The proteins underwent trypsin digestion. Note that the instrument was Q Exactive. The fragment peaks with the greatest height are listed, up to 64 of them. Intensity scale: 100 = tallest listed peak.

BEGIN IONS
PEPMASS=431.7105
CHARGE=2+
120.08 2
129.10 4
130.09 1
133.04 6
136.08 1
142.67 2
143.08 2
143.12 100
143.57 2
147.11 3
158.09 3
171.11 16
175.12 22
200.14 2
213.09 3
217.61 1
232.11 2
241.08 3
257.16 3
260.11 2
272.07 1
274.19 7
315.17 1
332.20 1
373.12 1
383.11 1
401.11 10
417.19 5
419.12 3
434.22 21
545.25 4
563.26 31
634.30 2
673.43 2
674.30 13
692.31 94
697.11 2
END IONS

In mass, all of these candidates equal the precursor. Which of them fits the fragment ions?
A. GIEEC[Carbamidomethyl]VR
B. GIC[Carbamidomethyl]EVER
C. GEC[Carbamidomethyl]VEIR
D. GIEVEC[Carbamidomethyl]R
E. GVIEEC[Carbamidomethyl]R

A
The counts of b and y ions that match are 6 for A, 3 for B, 1 for C, 4 for D and 1 for E.

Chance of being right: 0.99
Interpreted peaks: 133.04 [imm(C(cam))], 143.12 [a2], 158.09 [y1-17], 171.11 [b2], 175.12 [y1], 232.11 [int. C[Carbamidomethyl]V-28], 257.16 [y2-17], 260.11 [int. C[Carbamidomethyl]V], 274.19 [y2], 401.11 [int. EEC[Carbamidomethyl]-18], 417.19 [y3-17], 419.12 [int. EEC[Carbamidomethyl]], 434.22 [y3], 545.25 [y4-18], 563.26 [y4], 674.30 [y5-18], 692.31 [y5]